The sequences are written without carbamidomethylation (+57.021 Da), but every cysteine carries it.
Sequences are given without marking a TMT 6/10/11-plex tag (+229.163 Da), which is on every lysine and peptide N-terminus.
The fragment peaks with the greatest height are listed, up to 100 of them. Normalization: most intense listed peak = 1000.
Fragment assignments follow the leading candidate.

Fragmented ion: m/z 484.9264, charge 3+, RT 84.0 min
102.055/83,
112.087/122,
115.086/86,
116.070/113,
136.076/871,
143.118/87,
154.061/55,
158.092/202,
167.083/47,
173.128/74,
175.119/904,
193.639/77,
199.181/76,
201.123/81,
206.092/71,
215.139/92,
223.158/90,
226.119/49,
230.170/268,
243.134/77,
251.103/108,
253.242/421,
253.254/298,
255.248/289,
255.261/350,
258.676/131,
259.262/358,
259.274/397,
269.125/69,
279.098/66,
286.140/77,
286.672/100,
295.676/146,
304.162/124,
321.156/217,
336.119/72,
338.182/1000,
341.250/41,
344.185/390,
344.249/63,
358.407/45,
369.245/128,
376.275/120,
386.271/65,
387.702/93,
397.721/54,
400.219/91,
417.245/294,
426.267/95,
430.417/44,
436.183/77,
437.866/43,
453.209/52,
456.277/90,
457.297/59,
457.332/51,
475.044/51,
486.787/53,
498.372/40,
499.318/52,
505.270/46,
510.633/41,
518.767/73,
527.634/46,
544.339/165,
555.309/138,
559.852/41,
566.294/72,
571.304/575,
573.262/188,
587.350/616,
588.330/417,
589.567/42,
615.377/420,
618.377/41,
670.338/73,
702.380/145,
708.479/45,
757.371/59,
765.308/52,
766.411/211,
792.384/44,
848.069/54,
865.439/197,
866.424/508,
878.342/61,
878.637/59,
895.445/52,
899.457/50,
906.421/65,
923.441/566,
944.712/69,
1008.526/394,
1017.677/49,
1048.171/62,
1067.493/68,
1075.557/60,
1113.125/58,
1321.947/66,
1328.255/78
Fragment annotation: 102.06 imm. E, 112.09 imm. R-17, 136.08 imm. Y, 158.09 y1-17, 175.12 y1, 193.64 b1(2+), 230.17 whole tag, 286.14 internal DGL, 304.16 y2, 336.12 internal YDG, 386.27 b1, 400.22 y3-17, 417.25 y3, 456.28 b2-17, 518.77 b7(2+), 571.30 b3-17, 587.35 y5, 588.33 b3, 702.38 y6, 865.44 y7, 866.42 b5, 895.45 a6, 906.42 b6-17, 923.44 b6, 1067.49 y9
Leading candidate: RSDYDGLLER
Confidence in the match: very strong
Mods: only the fixed ones
Formula: C59[13C]4H102N17[15N]O21
Monoisotopic mass: 1451.7571 Da
Mass error: +0.2 ppm
Share of listed intensity explained: 42%
Backbone bonds with an ion: 8 of 9
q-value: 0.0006

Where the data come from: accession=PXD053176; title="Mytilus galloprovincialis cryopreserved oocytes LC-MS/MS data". The analysed material came from Mytilus galloprovincialis. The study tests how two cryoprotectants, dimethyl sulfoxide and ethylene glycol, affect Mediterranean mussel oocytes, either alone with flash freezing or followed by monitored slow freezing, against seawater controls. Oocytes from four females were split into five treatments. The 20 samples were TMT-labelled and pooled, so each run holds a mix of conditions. Sample conditions: material: oocytes; multiplexed conditions: seawater control, DMSO 1.5 M, ethylene glycol 1.5 M, each cryoprotectant with flash freezing or monitored slow freezing; fraction: 2. Proteolytic enzyme: trypsin. Spectrometer: LTQ Orbitrap Elite.